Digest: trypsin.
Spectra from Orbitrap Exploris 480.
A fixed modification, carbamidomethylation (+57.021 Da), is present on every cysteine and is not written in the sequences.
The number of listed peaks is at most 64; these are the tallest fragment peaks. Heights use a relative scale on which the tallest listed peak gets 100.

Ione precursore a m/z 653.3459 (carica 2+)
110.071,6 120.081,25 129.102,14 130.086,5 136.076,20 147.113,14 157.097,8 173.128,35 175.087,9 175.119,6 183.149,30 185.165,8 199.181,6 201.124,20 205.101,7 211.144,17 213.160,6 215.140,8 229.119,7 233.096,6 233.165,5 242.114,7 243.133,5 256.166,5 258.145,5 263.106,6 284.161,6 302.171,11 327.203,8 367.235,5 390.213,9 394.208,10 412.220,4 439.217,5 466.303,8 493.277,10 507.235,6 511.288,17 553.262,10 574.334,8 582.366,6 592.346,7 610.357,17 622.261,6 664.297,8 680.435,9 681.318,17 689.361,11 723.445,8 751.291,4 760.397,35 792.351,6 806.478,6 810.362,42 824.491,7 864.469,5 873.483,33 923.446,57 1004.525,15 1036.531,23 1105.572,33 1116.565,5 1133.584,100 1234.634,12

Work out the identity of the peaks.
m/z 147.113: y1
m/z 390.213: y3
m/z 574.334: y5
m/z 689.361: y6
m/z 760.397: y7
m/z 873.483: y8
m/z 1004.525: y9
m/z 1105.572: y10
m/z 201.124: b2
m/z 302.171: b3
m/z 129.102: y1-H2O
m/z 130.086: y1-NH3
m/z 284.161: b3-H2O
m/z 173.128: a2

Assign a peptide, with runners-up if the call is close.
- SITMIADALGWK, probability 0.99

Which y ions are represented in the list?
y1, y3, y5, y6, y7, y8, y9 and y10.

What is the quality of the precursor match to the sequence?
Using the theoretical m/z of 653.3472, one obtains an error of -2.0 ppm.

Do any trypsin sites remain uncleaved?
None present.

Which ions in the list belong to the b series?
b2 and b3.